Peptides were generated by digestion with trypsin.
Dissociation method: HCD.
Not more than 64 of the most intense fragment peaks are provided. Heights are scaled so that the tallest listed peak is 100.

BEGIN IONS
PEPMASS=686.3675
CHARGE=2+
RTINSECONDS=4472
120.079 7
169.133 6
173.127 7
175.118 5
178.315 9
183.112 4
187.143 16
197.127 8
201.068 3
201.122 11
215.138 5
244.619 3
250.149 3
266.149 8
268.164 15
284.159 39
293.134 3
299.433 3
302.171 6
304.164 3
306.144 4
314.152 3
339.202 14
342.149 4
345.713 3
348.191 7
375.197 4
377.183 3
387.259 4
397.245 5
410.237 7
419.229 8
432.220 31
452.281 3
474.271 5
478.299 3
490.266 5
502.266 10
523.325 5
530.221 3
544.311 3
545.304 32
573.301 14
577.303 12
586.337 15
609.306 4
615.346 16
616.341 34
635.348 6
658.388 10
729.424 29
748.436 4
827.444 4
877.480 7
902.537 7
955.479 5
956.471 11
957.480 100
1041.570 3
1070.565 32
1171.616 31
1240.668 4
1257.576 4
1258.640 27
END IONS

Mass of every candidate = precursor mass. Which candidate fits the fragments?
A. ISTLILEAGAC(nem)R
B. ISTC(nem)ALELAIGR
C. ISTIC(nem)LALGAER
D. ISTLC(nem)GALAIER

C = ISTIC(nem)LALGAER.

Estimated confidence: confident, 99%
Assigned peaks: 173.127 = a(2), 175.118 = y(1), 183.112 = b(2)-H2O, 187.143 = TI-CO internal, 197.127 = TI-H2O internal, 201.122 = b(2), 215.138 = TI internal, 284.159 = b(3)-H2O, 302.171 = b(3), 304.164 = y(2), 314.152 = IC(nem)-CO internal, 342.149 = IC(nem) internal, 375.197 = y(3), 397.245 = b(4)-H2O, 432.220 = y(4), 545.304 = y(5), 577.303 = y(10)-H2O 2+, 616.341 = y(6), 729.424 = y(7), 957.480 = y(8), 1070.565 = y(9), 1171.616 = y(10), 1258.640 = y(11)